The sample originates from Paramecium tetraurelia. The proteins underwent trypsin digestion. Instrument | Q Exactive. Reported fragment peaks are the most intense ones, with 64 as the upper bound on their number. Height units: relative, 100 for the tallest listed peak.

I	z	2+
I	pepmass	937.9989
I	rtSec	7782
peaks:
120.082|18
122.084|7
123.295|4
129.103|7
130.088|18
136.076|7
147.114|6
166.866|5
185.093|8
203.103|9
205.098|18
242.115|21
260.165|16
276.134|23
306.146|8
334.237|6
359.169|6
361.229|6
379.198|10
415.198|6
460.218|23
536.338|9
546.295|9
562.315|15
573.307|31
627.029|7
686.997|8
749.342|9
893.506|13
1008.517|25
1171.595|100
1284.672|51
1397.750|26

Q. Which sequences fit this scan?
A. TTGFALIYDTQQYLLK
Confidence in the match: 99%

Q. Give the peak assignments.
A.
120.082: imm(F)
129.103: y1-H2O
130.088: y1-NH3
136.076: imm(Y)
147.114: y1
185.093: b2-H2O
203.103: b2
242.115: b3-H2O
276.134: GFA internal
460.218: b5-H2O
536.338: y4
573.307: b6-H2O
893.506: y7
1008.517: y8
1171.595: y9
1284.672: y10
1397.750: y11